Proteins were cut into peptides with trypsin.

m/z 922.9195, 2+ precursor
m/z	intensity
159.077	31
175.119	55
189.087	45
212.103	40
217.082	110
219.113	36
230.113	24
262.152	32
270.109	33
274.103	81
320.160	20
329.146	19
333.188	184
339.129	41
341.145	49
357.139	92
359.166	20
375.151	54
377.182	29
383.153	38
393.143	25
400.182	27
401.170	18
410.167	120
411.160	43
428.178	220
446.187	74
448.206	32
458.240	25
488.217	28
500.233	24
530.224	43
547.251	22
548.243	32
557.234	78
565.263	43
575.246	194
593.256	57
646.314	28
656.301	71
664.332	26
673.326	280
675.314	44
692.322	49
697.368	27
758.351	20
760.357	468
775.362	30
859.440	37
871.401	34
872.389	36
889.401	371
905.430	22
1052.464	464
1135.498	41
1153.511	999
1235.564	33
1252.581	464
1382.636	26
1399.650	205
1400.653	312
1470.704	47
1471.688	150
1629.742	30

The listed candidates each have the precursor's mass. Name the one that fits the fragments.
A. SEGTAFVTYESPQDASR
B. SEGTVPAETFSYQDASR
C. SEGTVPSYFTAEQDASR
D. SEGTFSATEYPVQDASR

Option A: SEGTAFVTYESPQDASR. A count of matched b and y ions gives 16 for A, 8 for B, 7 for C and 7 for D.

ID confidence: very strong, 99%
What each peak is: 159.077 = internal GT | 175.119 = y1 | 189.087 = a2 | 212.103 = internal GTA-18 | 217.082 = b2 | 219.113 = internal AF | 230.113 = internal GTA | 262.152 = y2 | 274.103 = b3 | 320.160 = internal TAF | 333.188 = y3 | 341.145 = internal PQD | 357.139 = b4-18 | 375.151 = b4 | 377.182 = internal GTAF | 428.178 = b5-18 | 446.187 = b5 | 565.263 = a6 | 575.246 = b6-18 | 593.256 = b6 | 656.301 = y6-17 | 664.332 = a7 | 673.326 = y6 | 692.322 = b7 | 760.357 = y7 | 775.362 = b8-18 | 889.401 = y8 | 1052.464 = y9 | 1135.498 = y10-18 | 1153.511 = y10 | 1252.581 = y11 | 1399.650 = y12 | 1400.653 = y12 isotope